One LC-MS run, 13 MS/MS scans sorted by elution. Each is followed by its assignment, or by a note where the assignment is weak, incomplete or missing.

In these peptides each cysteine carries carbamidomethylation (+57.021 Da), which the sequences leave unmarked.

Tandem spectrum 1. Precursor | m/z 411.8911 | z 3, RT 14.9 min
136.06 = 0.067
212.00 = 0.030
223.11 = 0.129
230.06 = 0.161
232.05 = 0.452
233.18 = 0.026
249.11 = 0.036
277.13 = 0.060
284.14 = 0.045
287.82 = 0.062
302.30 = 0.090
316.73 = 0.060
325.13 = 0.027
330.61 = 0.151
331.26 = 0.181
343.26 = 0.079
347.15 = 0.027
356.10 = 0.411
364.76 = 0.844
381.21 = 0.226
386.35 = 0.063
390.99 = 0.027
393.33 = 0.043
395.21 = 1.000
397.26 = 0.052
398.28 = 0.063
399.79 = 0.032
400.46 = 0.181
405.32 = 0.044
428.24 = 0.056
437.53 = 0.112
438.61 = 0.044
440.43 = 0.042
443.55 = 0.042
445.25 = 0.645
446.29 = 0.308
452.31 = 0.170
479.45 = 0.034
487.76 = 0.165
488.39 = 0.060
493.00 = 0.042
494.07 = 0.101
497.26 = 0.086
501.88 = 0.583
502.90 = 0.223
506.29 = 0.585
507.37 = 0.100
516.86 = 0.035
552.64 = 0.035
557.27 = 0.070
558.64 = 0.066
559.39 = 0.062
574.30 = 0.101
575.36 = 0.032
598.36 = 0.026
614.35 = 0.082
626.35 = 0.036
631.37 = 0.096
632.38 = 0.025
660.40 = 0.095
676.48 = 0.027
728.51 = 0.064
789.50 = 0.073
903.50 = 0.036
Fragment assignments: y_2+ 232.05, y_3+ 331.26, y_4+ 445.25, y_4++ 223.11, y_5+ 574.30, y_5++ 287.82, y_6+ 631.37, y_7+ 728.51, y_7++ 364.76, b_2+ 230.06, b_3+ 343.26, b_4+ 506.29, b_5++ 302.30, b_6+ 660.40, b_6++ 330.61, b_7+ 789.50, b_7++ 395.21, b_8+ 903.50, b_8++ 452.31, b_9++ 501.88, y_4-NH3+ 428.24, Y immonium 136.06, b_4+ M+1 507.37, y_5+ M+1 575.36, y_6+ M+1 632.38
Possible peptides:
  TKIYPGENVGR (confidence 0.99)
Elemental formula: C54H88N16O17; Error: +0.1 ppm; Source protein: Large ribosomal subunit protein bL27 (rpmA, P05657); Residues: 51-61; Cleavage: one end was not made by the enzyme

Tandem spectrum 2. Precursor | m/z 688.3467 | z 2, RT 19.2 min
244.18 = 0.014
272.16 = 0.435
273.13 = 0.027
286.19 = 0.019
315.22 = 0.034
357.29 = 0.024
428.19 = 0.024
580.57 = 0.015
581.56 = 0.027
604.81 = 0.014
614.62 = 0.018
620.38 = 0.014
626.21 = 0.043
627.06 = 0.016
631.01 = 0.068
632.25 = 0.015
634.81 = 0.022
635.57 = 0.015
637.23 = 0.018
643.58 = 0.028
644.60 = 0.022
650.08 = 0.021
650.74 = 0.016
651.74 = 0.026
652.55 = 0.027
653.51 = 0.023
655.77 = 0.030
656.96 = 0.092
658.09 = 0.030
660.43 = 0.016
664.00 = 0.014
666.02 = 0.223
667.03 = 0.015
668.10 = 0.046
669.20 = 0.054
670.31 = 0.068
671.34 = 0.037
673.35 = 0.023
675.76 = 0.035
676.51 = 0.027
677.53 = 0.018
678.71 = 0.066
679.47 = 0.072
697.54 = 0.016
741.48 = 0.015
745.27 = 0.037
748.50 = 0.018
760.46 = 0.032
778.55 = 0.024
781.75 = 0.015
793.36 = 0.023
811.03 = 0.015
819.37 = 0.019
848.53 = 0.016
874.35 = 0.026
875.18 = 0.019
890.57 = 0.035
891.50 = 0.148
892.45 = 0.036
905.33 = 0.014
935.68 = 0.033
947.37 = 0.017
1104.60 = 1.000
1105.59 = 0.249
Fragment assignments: y_2+ 272.16, y_7+ 891.50, y_10++ 581.56, b_4+ 357.29, b_10+ 1104.60, y_7-NH3+ 874.35, y_7+ M+1 892.45, b_10+ M+1 1105.59
Possible peptides:
  TLAAKPDEYDPR (confidence 0.95)
Elemental formula: C60H94N16O21; Error: +0.7 ppm; Source protein: Probable fructose-bisphosphate aldolase (fbaA, P13243); Residues: 247-258; Cleavage: one end was not made by the enzyme

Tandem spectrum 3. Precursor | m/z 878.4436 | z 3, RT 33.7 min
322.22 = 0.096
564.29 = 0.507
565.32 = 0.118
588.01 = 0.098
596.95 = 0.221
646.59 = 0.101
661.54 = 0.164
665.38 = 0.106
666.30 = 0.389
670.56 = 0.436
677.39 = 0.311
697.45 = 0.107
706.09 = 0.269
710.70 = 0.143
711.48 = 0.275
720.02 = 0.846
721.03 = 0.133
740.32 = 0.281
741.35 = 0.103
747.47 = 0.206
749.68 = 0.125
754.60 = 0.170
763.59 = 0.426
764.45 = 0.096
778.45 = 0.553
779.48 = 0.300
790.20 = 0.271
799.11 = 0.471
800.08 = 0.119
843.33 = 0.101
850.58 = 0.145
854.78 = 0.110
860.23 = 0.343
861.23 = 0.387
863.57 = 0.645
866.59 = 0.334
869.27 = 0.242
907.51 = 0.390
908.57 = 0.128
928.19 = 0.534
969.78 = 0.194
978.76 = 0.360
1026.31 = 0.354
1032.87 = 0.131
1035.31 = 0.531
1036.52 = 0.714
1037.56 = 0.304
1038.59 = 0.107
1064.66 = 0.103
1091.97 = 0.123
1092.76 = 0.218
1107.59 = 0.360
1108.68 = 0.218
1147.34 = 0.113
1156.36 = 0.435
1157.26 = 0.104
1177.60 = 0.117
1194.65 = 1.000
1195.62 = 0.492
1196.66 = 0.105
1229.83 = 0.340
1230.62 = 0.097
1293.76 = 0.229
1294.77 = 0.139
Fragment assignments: y_2+ 322.22, y_4+ 564.29, y_5+ 677.39, y_7+ 907.51, y_8+ 1036.52, y_9+ 1107.59, y_10+ 1194.65, y_11+ 1293.76, b_11+ 1064.66, b_12++ 596.95, b_13++ 670.56, b_14++ 720.02, b_15++ 763.59, b_16++ 799.11, b_17++ 863.57, b_19++ 978.76, b_20++ 1035.31, b_21++ 1091.97, b_22++ 1156.36, b_23++ 1229.83, y_10-NH3+ 1177.60, b_12-H2O++ 588.01, b_13-H2O++ 661.54, b_15-H2O++ 754.60, b_22-H2O++ 1147.34, y_6+ or b_7+ 778.45, y_17++ or b_18++ 928.19, y_4+ M+1 565.32, y_8+ M+1 1037.56, y_9+ M+1 1108.68, y_10+ M+1 1195.62, y_11+ M+1 1294.77
Possible peptides:
  AEQLKHATGGAQFVSAEETLNQFR as its M+1 isotope (confidence 0.98)
Elemental formula: C114H178N34O38; Source protein: Putative dipeptidase YkvY (ykvY, O31689); Residues: 112-135

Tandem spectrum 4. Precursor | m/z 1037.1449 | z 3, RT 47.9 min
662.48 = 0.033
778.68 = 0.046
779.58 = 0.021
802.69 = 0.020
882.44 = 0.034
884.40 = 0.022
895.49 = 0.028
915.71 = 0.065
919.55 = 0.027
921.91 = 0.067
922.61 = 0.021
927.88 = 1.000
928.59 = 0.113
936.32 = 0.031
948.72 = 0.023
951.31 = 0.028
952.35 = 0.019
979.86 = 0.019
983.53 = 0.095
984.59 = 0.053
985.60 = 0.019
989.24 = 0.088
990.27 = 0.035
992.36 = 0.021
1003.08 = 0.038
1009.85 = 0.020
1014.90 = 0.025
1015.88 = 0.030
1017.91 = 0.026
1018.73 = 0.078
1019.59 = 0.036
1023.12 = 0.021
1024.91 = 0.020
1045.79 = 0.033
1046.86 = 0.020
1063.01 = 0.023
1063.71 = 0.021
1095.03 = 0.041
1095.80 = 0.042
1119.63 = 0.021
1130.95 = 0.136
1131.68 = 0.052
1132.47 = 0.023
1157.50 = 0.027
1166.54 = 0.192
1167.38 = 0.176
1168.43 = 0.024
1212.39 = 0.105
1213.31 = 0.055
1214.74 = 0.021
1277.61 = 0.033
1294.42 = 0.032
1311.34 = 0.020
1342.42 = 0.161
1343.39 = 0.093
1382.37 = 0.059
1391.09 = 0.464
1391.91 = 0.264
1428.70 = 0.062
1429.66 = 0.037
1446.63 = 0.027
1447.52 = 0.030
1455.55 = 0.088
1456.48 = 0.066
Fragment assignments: y_6+ 662.48, y_8+ 882.44, y_9+ 983.53, y_12+ 1342.42, y_18++ 989.24, y_20++ 1095.80, y_21++ 1130.95, y_22++ 1212.39, y_25++ 1391.09, y_25+++ 927.88, y_26++ 1455.55, b_8+ 919.55, b_9+ 1018.73, b_10+ 1131.68, b_17++ 948.72, b_19++ 1063.71, y_9+ M+1 984.59, b_9+ M+1 1019.59, y_12+ M+1 1343.39
Possible peptides:
  TPEPPYYAVIFSSVKSEN(deam)DTGYGETAER as its M+1 isotope (confidence 0.85)
  TPEPPYYAVIFSSVKSENDTGYGETAER as its M+2 isotope (confidence 0.05)
The extra dalton could be deamidation or an isotope peak.
Elemental formula: C138H202N32O50; Source protein: Uncharacterized protein YqjZ (yqjZ, P54563); Residues: 8-35

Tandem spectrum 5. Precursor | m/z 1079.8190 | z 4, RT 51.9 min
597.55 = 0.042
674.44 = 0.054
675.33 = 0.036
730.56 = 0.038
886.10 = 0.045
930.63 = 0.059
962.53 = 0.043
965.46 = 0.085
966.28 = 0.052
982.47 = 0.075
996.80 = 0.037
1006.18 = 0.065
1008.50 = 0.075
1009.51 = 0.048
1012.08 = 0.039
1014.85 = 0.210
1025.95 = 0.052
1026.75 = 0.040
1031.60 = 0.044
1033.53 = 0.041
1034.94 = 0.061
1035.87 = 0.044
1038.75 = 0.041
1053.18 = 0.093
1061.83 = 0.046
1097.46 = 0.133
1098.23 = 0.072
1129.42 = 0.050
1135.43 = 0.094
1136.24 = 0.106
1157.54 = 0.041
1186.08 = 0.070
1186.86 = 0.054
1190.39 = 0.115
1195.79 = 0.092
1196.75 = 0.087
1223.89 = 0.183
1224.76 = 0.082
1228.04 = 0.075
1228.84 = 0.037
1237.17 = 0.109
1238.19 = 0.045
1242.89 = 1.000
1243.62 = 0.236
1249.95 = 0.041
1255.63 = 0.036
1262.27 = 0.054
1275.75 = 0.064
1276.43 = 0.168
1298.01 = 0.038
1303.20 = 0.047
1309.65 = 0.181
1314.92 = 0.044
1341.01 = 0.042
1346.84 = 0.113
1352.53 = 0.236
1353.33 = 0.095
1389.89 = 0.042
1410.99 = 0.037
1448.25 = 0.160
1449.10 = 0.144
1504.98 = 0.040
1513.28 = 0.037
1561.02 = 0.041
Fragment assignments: y_6+ 674.44, y_9+ 930.63, y_10+ 1031.60, y_22++ 1249.95, y_26++ 1448.25, y_30+++ 1097.46, y_32+++ 1190.39, y_33+++ 1223.89, y_34+++ 1242.89, y_36+++ 1309.65, y_37+++ 1352.53, b_28+++ 1053.18, y_12-NH3+ 1255.63
Possible peptides:
  FIETVGTYN(deam)PVAKPAEVKIDEELALKWLQTGAKPSDTVR as its M+1 isotope (confidence 0.55)
  FIETVGTYNPVAKPAEVKIDEELALKWLQ(deam)TGAKPSDTVR as its M+1 isotope (confidence 0.20)
  FIETVGTYNPVAKPAEVKIDEELALKWLQTGAKPSDTVR as its M+2 isotope (confidence 0.15)
The extra dalton could be deamidation or an isotope peak.
Source protein: Small ribosomal subunit protein bS16 (rpsP, P21474); Residues: 33-71

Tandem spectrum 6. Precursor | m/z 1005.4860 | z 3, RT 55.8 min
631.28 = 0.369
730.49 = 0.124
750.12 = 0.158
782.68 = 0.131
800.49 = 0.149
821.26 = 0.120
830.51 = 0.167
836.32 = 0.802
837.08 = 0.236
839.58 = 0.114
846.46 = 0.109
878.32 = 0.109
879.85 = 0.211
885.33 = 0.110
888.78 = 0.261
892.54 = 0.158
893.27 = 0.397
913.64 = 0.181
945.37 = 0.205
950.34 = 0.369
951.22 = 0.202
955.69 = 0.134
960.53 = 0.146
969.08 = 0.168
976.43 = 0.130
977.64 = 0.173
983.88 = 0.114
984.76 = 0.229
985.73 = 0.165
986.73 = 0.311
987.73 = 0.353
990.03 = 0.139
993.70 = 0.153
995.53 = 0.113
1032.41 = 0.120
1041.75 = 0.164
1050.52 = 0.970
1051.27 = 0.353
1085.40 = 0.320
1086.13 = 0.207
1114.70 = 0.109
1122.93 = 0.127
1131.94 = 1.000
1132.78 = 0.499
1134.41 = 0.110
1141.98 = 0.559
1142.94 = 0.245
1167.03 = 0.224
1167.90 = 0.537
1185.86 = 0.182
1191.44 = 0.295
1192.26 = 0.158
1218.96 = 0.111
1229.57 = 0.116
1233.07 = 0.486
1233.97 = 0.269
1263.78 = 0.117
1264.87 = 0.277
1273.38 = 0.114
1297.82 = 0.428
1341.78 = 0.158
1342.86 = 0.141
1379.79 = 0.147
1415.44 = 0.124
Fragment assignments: y_7+ 800.49, y_11++ 631.28, y_15++ 836.32, y_16++ 893.27, y_17++ 950.34, y_19++ 1050.52, y_20++ 1131.94, y_21++ 1167.90, y_22++ 1233.07, y_23++ 1297.82, b_12+ 1341.78, b_23++ 1263.78, b_12+ M+1 1342.86
Possible peptides:
  LAAYEMAYAEDIPVN(deam)VSMNEAIELAKR as its M+2 isotope (confidence 0.75)
  LAAYEMAYAEDIPVNVSMN(deam)EAIELAKR as its M+2 isotope (confidence 0.10)
Source protein: Transcription antitermination protein NusB (nusB, P54520); Residues: 81-107

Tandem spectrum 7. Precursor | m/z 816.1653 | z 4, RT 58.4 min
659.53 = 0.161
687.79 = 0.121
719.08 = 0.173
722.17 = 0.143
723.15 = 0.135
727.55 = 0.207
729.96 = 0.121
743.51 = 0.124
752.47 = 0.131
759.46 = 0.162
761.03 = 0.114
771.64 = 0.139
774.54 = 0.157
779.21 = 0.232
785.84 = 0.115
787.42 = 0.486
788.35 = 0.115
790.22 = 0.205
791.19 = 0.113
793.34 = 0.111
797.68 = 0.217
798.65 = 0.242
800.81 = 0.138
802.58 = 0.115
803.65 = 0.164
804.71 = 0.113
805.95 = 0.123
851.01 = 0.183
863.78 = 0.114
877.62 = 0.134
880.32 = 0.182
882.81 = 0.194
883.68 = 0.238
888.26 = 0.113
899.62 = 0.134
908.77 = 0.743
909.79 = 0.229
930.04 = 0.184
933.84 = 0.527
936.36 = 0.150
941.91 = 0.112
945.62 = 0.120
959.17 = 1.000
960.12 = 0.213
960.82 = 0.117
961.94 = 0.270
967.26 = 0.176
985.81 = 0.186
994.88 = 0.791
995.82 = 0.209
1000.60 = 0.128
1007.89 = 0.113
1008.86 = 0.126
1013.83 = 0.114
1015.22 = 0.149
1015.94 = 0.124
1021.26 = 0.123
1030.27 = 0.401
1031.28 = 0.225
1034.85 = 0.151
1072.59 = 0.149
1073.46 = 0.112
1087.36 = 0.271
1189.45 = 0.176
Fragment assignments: y_18++ 994.88, b_6+ 727.55, b_8+ 883.68, y_16++ or b_17++ 908.77
Possible peptides:
  LKNEEIGVGFNAATGEWVN(deam)MIEKGIVDPTK as its M+1 isotope (confidence 0.25)
  LKNEEIGVGFN(deam)AATGEWVNMIEKGIVDPTK as its M+1 isotope (confidence 0.20)
  LKN(deam)EEIGVGFNAATGEWVNMIEKGIVDPTK as its M+1 isotope (confidence 0.10)
  LKNEEIGVGFNAATGEWVNMIEKGIVDPTK as its M+2 isotope (confidence 0.05)
The extra dalton could be deamidation or an isotope peak.

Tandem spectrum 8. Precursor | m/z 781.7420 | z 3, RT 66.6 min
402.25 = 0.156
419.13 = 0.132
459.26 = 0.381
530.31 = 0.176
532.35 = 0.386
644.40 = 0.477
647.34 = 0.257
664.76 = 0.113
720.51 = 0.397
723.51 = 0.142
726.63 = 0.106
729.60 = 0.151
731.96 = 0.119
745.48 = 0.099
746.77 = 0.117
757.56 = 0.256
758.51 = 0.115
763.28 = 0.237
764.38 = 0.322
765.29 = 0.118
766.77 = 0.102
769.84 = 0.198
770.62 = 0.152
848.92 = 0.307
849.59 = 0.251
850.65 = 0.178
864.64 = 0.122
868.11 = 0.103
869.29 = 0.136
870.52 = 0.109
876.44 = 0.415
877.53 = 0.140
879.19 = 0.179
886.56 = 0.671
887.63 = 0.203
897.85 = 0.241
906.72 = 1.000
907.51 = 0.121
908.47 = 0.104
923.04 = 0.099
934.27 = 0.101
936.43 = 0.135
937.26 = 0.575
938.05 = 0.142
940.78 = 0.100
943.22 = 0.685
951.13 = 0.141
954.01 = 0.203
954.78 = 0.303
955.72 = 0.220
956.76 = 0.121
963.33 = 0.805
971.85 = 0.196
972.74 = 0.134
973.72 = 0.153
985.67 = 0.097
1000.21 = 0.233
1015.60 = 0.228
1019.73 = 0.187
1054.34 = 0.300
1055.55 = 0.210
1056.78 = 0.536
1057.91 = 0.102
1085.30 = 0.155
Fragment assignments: y_4+ 402.25, y_5+ 459.26, y_6+ 530.31, y_7+ 644.40, y_8+ 757.56, y_9+ 886.56, y_10+ 985.67, y_17++ 848.92, y_18++ 906.72, y_19++ 963.33, y_20++ 1019.73, b_5+ 532.35, b_6+ 647.34, b_10+ 1015.60, b_14++ 729.60, b_18++ 943.22, b_20++ 1000.21, b_21++ 1056.78, b_22++ 1085.30, b_14-H2O++ 720.51, y_8+ M+1 758.51, y_9+ M+1 887.63
Possible peptides:
  GTFIIDPDGVIQ(deam)TVEINAGGIGR (confidence 0.95)
Elemental formula: C103H167N27O35; Error: -3.2 ppm; Source protein: Alkyl hydroperoxide reductase C (ahpC, P80239); Residues: 121-143

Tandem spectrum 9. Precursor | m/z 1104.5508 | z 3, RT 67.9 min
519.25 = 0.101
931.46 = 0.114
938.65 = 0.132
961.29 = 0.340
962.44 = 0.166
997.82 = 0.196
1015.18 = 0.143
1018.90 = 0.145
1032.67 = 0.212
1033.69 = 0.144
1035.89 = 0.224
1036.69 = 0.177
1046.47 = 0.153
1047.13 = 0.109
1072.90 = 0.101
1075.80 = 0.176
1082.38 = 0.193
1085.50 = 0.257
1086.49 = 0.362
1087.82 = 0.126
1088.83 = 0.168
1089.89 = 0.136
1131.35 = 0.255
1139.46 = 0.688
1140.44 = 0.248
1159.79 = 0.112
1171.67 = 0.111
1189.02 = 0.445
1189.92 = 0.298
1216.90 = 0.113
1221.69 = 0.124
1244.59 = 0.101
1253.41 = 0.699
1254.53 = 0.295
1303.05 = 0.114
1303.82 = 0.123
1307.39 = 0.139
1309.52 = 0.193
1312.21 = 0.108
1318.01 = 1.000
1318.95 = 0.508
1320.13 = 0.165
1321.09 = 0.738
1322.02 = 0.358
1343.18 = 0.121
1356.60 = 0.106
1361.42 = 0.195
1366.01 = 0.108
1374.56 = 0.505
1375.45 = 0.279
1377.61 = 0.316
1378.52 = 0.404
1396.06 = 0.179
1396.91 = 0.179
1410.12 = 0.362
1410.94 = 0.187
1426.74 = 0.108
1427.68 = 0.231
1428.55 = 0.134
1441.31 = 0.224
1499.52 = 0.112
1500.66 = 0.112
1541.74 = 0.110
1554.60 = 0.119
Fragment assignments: y_8+ 931.46, y_9+ 1046.47, y_12+ 1427.68, y_18++ 1018.90, y_19++ 1075.80, y_21++ 1139.46, y_22++ 1189.02, y_23++ 1253.41, y_24++ 1318.01, y_25++ 1374.56, y_26++ 1410.12, y_30+++ 1085.50, y_12+ M+1 1428.55
Possible peptides:
  GFDGDALEEVGAIIALALKN(deam)HEDEGKLEEAR as its M+1 isotope (confidence 0.90)
Elemental formula: C143H228N38O52; Source protein: Serine hydroxymethyltransferase (glyA, P39148); Residues: 367-397

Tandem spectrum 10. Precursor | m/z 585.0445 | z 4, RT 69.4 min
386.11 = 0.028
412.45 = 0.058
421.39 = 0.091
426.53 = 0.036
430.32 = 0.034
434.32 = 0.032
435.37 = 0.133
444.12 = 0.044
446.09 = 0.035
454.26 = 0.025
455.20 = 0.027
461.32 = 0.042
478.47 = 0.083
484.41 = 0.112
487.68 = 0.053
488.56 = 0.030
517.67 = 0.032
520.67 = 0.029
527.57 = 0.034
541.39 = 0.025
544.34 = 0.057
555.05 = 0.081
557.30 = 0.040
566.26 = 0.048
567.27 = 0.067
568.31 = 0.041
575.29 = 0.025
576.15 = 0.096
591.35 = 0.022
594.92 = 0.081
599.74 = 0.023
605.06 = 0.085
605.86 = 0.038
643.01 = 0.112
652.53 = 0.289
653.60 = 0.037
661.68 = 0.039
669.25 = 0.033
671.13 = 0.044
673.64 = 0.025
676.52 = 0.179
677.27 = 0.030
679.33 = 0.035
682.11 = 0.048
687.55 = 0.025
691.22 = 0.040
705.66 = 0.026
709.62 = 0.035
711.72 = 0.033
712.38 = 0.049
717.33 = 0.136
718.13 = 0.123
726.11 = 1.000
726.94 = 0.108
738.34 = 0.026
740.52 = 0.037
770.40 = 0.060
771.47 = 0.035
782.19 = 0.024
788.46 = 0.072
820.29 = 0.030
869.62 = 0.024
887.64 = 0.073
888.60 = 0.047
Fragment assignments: y_4+ 434.32, y_11++ 594.92, y_12++ 652.53, y_13++ 726.11, y_13+++ 484.41, b_8+ 788.46, b_9+ 887.64
Possible peptides:
  DATKAVDSVFDTILDALKN(deam)GDK (confidence 0.90)
Elemental formula: C101H165N25O38; Error: -11.0 ppm; Source protein: DNA-binding protein HU 1 (hbs, P08821); Residues: 20-41

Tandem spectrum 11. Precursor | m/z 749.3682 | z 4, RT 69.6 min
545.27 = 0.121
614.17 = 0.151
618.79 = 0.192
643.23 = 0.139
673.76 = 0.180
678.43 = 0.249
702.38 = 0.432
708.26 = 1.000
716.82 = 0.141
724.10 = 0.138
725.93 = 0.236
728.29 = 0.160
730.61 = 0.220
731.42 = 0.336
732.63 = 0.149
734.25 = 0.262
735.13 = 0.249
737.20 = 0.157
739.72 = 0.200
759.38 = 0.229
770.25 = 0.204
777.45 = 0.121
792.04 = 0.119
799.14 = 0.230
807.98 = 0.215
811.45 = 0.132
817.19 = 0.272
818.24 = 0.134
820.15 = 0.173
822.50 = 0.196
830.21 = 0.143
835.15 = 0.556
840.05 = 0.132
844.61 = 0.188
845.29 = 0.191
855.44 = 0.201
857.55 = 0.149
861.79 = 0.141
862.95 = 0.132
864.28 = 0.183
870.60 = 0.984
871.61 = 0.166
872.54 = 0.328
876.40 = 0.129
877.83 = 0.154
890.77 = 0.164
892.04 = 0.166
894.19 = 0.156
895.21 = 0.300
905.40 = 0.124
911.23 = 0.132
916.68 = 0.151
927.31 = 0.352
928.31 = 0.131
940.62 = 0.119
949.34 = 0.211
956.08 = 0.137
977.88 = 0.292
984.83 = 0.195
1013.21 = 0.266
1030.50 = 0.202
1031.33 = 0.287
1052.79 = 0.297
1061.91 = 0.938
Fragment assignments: y_7+ 822.50, y_14++ 835.15, y_15++ 870.60, y_16++ 927.31, y_18++ 1013.21, y_19++ 1061.91, y_19+++ 708.26, b_5+ 545.27, b_7+ 759.38, b_8+ 872.54, b_16++ 820.15
Possible peptides:
  MENGIVDLPATLAEALEEFKSNEVM(ox)VK as its M+1 isotope (confidence 0.60)
  MENGIVDLPATLAEALEEFKSN(deam)EVM(ox)VK (confidence 0.30)
  MEN(deam)GIVDLPATLAEALEEFKSNEVM(ox)VK (confidence 0.10)
The extra dalton could be deamidation or an isotope peak.
Source protein: Glutamine synthetase (glnA, P12425); Residues: 381-407

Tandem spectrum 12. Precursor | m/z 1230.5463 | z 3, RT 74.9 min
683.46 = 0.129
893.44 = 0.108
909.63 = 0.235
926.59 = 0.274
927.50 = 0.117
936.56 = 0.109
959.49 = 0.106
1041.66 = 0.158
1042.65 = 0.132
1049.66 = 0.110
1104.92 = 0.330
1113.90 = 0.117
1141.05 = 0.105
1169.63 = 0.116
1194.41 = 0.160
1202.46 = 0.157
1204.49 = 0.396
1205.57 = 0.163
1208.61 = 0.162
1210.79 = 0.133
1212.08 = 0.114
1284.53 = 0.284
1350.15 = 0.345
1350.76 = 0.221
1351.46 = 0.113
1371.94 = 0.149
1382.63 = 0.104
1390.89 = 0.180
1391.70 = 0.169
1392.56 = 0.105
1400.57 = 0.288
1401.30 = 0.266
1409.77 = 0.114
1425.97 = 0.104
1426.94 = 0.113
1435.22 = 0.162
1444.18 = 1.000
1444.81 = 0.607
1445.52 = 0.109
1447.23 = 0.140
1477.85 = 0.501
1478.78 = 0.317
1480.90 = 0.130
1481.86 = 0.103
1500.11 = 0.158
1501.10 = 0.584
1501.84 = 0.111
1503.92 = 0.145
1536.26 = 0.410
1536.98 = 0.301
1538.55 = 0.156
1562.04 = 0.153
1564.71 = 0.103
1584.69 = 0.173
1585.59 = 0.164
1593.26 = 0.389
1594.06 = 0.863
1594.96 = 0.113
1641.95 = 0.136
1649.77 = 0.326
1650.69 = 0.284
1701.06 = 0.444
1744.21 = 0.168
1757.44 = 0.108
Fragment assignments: y_6+ 683.46, y_16++ 959.49, y_19++ 1104.92, y_20++ 1169.63, y_22++ 1284.53, y_23++ 1350.15, y_24++ 1400.57, y_25++ 1444.18, y_26++ 1501.10, y_27++ 1536.26, y_28++ 1594.06, y_31++ 1744.21, b_13+ 1351.46, b_20++ 1049.66, b_27++ 1503.92, y_30++ or b_31++ 1701.06
Possible peptides:
  NSSTIDALSTMVMEGSM(ox)VKVISWYDN(deam)ESGYSNR as its M+1 isotope (confidence 0.75)
  N(deam)SSTIDALSTMVMEGSM(ox)VKVISWYDN(deam)ESGYSNR (confidence 0.10)
The extra dalton could be deamidation or an isotope peak.
Source protein: Glyceraldehyde-3-phosphate dehydrogenase 1 (gapA, P09124); Residues: 290-322

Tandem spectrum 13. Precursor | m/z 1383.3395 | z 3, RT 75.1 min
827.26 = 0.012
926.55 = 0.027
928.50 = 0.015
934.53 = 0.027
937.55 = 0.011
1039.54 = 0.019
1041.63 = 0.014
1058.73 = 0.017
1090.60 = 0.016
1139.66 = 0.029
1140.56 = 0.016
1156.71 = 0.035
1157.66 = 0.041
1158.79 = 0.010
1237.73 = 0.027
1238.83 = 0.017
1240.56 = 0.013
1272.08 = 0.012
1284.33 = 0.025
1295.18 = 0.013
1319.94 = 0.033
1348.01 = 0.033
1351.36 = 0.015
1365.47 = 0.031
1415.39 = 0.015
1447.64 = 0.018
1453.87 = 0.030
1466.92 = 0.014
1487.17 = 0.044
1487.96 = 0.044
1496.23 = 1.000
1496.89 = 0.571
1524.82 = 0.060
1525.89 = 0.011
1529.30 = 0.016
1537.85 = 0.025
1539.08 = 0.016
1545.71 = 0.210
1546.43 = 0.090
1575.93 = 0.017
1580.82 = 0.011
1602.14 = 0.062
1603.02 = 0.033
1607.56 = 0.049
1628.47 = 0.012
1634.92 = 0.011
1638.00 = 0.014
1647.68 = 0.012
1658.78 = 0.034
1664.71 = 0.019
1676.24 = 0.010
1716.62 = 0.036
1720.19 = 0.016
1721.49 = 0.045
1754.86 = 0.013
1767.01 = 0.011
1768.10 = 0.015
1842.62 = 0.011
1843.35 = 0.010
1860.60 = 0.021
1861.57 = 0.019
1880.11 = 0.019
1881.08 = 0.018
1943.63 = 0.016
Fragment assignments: y_9+ 934.53, y_12+ 1237.73, y_15+ 1524.82, y_24++ 1284.33, y_29++ 1496.23, y_30++ 1545.71, y_33++ 1716.62, y_36++ 1860.60, b_11+ 1157.66, b_33++ 1721.49, b_11-H2O+ 1139.66, b_11-H2O+ M+1 1140.56, b_11+ M+1 1158.79, y_12+ M+1 1238.83, y_15+ M+1 1525.89
Possible peptides:
  AN(deam)QNSSNDLLVPGAAQAIDQ(deam)MKLEIASEFGVNLGADTTSR (confidence 0.15)
  ANQN(deam)SSNDLLVPGAAQAIDQ(deam)MKLEIASEFGVNLGADTTSR (confidence 0.15)
  ANQ(deam)NSSNDLLVPGAAQAIDQ(deam)MKLEIASEFGVNLGADTTSR (confidence 0.15)
  ANQNSSN(deam)DLLVPGAAQAIDQ(deam)MKLEIASEFGVNLGADTTSR (confidence 0.10)
These differ only in where the modification sits.

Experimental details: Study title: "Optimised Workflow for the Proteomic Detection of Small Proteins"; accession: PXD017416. Sample from Bacillus subtilis subsp. subtilis str. 168. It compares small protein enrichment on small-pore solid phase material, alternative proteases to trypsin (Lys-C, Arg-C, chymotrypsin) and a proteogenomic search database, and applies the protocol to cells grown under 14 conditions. Proteins were digested with trypsin. Ion dissociation was performed by CID. Fragments were measured at unit resolution, so match them within 0.5 m/z.